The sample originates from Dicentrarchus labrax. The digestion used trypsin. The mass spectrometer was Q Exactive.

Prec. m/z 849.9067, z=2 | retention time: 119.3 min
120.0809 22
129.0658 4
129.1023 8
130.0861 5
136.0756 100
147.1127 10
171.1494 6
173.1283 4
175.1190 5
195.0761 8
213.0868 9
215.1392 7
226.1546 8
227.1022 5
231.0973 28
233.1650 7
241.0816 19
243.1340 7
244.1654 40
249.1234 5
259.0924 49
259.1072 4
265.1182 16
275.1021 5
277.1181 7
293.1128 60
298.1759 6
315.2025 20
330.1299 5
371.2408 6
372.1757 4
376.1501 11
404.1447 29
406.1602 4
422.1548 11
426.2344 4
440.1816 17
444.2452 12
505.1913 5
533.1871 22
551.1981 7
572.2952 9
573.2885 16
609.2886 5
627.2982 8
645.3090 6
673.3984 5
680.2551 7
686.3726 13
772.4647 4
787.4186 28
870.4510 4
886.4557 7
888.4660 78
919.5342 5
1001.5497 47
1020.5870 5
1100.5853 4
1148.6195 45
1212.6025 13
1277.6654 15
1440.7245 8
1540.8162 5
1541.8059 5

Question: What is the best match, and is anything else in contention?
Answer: EEYEFLTTLEEAPK, secure

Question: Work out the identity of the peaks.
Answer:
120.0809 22 immonium F
129.0658 4 ?
129.1023 8 y1-H2O
130.0861 5 y1-NH3
136.0756 100 immonium Y
147.1127 10 y1
171.1494 6 ?
173.1283 4 ?
175.1190 5 ?
195.0761 8 ?
213.0868 9 ?
215.1392 7 LT internal
226.1546 8 y2-H2O
227.1022 5 ?
231.0973 28 a2
233.1650 7 ?
241.0816 19 b2-H2O
243.1340 7 LE internal
244.1654 40 y2
249.1234 5 EF-CO internal
259.0924 49 b2
259.1072 4 EF-H2O internal
265.1182 16 EY-CO internal
275.1021 5 EY-H2O internal
277.1181 7 EF internal
293.1128 60 EY internal
298.1759 6 y3-NH3
315.2025 20 y3
330.1299 5 EEA internal
371.2408 6 ?
372.1757 4 LEE internal
376.1501 11 ?
404.1447 29 b3-H2O
406.1602 4 ?
422.1548 11 b3
426.2344 4 y4-H2O
440.1816 17 YEF internal
444.2452 12 y4
505.1913 5 ?
533.1871 22 b4-H2O
551.1981 7 b4
572.2952 9 ?
573.2885 16 y5
609.2886 5 ?
627.2982 8 ?
645.3090 6 ?
673.3984 5 ?
680.2551 7 b5-H2O
686.3726 13 y6
772.4647 4 ?
787.4186 28 y7
870.4510 4 y8-H2O
886.4557 7 ?
888.4660 78 y8
919.5342 5 ?
1001.5497 47 y9
1020.5870 5 ?
1100.5853 4 ?
1148.6195 45 y10
1212.6025 13 ?
1277.6654 15 y11
1440.7245 8 y12
1540.8162 5 ?
1541.8059 5 ?

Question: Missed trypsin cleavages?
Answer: No missed sites.

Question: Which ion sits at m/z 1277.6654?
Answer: m/z 1277.6654 is assigned as y11, that is, the last 11 residues (EFLTTLEEAPK), charge 1+.

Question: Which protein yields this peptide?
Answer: Rho GDP-dissociation inhibitor 1 (arhgdia, A0A8C4IQL6), residues 167 to 180.